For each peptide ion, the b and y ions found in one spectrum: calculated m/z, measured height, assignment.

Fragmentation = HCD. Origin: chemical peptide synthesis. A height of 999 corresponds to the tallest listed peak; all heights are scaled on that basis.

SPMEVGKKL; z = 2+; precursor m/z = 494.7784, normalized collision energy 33
> 132.10 : 70 = y1
> 185.09 : 460 = b2
> 260.20 : 380 = y2
> 316.13 : 100 = b3
> 388.29 : 90 = y3
> 402.74 : 150 = y7++
> 429.23 : 120 = b8++
> 445.18 : 330 = b4
> 445.31 : 340 = y4
> 451.26 : 999 = y8++
> 544.24 : 100 = b5
> 544.38 : 400 = y5
> 601.27 : 40 = b6
> 673.42 : 480 = y6
> 804.46 : 749 = y7
> 857.45 : 30 = b8
> 901.52 : 50 = y8

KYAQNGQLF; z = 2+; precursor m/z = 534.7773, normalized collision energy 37
> 166.09 : 999 = y1
> 279.17 : 160 = y2
> 292.17 : 50 = b2
> 303.16 : 40 = b5++
> 331.67 : 80 = b6++
> 363.20 : 60 = b3
> 491.26 : 90 = b4
> 605.30 : 40 = b5
> 662.33 : 120 = b6
> 790.38 : 230 = b7
> 903.47 : 50 = b8

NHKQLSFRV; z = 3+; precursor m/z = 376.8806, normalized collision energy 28
> 118.09 : 30 = y1
> 252.11 : 180 = b2
> 254.65 : 20 = y4++
> 274.19 : 50 = y2
> 311.18 : 30 = b5++
> 380.20 : 110 = b3
> 421.26 : 340 = y3
> 439.27 : 70 = y7++
> 507.80 : 100 = y8++
> 508.29 : 999 = y4
> 621.37 : 240 = y5
> 749.43 : 70 = y6

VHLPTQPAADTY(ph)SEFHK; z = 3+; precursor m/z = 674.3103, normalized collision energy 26
> 147.11 : 200 = y1
> 237.13 : 509 = b2
> 338.69 : 70 = b6++
> 350.22 : 619 = b3
> 387.22 : 250 = b7++
> 422.74 : 140 = b8++
> 496.20 : 60 = y7++
> 553.71 : 130 = y8++
> 566.29 : 40 = b11++
> 589.23 : 160 = y9++
> 647.31 : 60 = y5
> 673.28 : 559 = y11++
> 676.38 : 539 = b6
> 836.36 : 999 = y14++
> 890.34 : 60 = y6
> 892.90 : 649 = y15++
> 991.39 : 70 = y7
> 1106.42 : 270 = y8
> 1177.46 : 330 = y9
> 1345.55 : 220 = y11

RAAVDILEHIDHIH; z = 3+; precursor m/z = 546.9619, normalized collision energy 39
> 156.08 : 999 = y1
> 269.16 : 110 = y2
> 299.18 : 30 = b3
> 386.20 : 50 = y6++
> 398.25 : 50 = b4
> 406.22 : 50 = y3
> 503.28 : 150 = b9++
> 507.26 : 20 = y8++
> 513.28 : 749 = b5
> 521.25 : 60 = y4
> 559.82 : 30 = b10++
> 617.33 : 230 = b11++
> 626.36 : 240 = b6
> 634.33 : 50 = y5
> 685.86 : 50 = b12++
> 739.45 : 110 = b7
> 771.39 : 30 = y6
> 868.49 : 240 = b8
> 900.43 : 10 = y7
> 1005.55 : 40 = b9
> 1118.63 : 10 = b10
> 1233.66 : 60 = b11

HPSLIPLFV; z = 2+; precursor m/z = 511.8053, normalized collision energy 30
> 118.09 : 170 = y1
> 235.12 : 280 = b2
> 265.15 : 739 = y2
> 323.19 : 350 = b6++
> 435.24 : 80 = b4
> 475.29 : 110 = y4
> 548.32 : 829 = b5
> 645.37 : 70 = b6
> 758.46 : 999 = b7
> 905.52 : 190 = b8